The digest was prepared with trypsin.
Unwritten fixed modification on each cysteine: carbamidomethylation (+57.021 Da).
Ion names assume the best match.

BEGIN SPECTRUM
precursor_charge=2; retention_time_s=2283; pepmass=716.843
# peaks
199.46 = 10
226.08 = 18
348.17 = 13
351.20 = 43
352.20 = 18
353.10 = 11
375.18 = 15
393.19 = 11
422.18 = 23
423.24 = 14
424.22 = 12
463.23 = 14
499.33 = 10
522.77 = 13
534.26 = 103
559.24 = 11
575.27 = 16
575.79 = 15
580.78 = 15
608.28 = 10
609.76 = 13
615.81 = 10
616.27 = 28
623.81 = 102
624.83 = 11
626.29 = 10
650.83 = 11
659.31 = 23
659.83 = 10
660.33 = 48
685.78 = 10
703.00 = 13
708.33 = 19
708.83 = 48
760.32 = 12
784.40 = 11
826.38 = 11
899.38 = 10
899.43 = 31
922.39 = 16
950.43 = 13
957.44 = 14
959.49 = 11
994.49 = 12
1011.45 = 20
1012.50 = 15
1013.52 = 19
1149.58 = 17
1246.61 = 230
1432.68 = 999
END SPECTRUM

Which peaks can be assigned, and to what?
m/z 351.20: y3 +FGK
m/z 784.40: y8
m/z 899.43: y9 +D
m/z 1012.50: y10 +L
m/z 1149.58: y11 +H
m/z 1246.61: y12 +P
m/z 623.81: y12^2+
m/z 534.26: b5
m/z 1011.45: b10
m/z 994.49: y10-18
m/z 650.83: y13-17^2+
m/z 922.39: b9-18
m/z 708.33: prec-17^2+
m/z 1432.68: prec
m/z 463.23: int(PHLD)

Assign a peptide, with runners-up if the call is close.
  DAPHLDGAYAAFGK (very high)

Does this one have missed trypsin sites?
No, none.

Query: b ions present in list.
b5 and b10.